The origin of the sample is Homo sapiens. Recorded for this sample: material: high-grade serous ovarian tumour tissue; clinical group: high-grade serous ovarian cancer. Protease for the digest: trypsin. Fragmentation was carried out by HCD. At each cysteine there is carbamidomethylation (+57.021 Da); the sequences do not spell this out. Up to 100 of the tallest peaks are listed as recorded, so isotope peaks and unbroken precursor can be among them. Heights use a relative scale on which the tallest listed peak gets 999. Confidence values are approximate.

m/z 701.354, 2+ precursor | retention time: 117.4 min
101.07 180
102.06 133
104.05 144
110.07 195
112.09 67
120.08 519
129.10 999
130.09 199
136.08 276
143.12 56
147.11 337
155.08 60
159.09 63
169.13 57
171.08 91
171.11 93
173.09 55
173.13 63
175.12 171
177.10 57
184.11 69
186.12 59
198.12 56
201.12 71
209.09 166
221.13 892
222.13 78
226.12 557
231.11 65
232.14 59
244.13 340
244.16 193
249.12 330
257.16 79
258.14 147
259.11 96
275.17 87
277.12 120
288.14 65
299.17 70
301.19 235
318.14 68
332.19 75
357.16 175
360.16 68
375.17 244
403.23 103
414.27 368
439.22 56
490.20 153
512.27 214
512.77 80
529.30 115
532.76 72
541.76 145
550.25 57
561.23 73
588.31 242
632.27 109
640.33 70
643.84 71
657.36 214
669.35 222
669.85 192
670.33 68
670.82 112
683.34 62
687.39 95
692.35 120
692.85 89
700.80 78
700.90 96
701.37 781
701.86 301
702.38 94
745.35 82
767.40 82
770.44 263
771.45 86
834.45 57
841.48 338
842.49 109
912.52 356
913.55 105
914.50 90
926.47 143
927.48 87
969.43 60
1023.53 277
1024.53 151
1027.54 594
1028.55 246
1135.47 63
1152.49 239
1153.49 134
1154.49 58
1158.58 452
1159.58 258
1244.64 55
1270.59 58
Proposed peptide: DKMDAAIQDLGPK (99%)
PTMs: none; Formula: C59H100N16O21S; Matched intensity: 47%; Protein: TBC1 domain family member 24 (TBC1D24, Q9ULP9); Protein positions: 13-25; Taxon: Homo sapiens; Measured neutral mass: 1400.693 Da
Peak assignments:
y1-H2O	129.10
y10	1027.54
b2-H2O	226.12
y11	1158.58
y4	414.27
y9	912.52
b2	244.13
y8	841.48
y1	147.11
y7	770.44
y11 M+1	1159.58
y10 M+1	1028.55
b3	375.17
y3	301.19
y5-NH3	512.27
y6	657.36
y1-NH3	130.09
y2	244.16
immonium Q	101.07
b3-H2O	357.16
b4	490.20
immonium M	104.05
parent-H2O²⁺	692.35
y5	529.30
b6	632.27
int. LG	171.11
parent-H2O²⁺ M+1	692.85
y7 M+1	771.45
b7	745.35
b5	561.23
y12²⁺	643.84
y6-NH3	640.33
int. GP	155.08
int. LG-CO	143.12